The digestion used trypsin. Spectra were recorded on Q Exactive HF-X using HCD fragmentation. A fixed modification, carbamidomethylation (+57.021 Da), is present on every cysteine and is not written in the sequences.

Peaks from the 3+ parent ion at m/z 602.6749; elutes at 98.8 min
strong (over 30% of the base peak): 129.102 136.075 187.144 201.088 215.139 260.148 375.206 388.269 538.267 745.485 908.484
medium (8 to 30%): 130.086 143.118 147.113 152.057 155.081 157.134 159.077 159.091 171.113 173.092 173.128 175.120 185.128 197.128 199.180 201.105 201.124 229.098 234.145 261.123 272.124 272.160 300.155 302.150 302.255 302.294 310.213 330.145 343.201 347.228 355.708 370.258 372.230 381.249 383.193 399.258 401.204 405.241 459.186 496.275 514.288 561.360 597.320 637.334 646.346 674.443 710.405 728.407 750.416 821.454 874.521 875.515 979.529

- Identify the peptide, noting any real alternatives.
  ITLADITVASALVYPMK 99%

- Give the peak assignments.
  129.102 y1-18 | 130.086 y1-17 | 136.075 Y immonium | 143.118 internal-VA-28 | 147.113 y1 | 157.134 internal-LA-28 | 159.077 internal-AS | 171.113 internal-VA | 173.128 internal-TV-28 | 185.128 internal-LA | 187.144 a2 | 197.128 b2-18 | 201.105 internal-PM-28 | 201.124 internal-TV | 215.139 b2 | 229.098 internal-PM | 261.123 y2-17 | 272.160 internal-TVA | 300.155 internal-LAD | 310.213 b3-18 | 375.206 y3 | 381.249 b4-18 | 399.258 b4 | 401.204 internal-TLAD | 496.275 b5-18 | 514.288 b5 | 538.267 y4 | 637.334 y5 | 710.405 b7-18 | 728.407 b7 | 750.416 y6 | 821.454 y7 | 908.484 y8 | 979.529 y9

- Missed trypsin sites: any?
  The peptide contains none.

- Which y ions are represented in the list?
  y1, y3, y4, y5, y6, y7, y8 and y9.

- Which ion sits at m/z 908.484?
  mz=908.484; ion=y8; description=the last 8 residues (SALVYPMK), charge 1+

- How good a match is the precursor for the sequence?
  +1.1 ppm, based on a calculated m/z of 602.6742.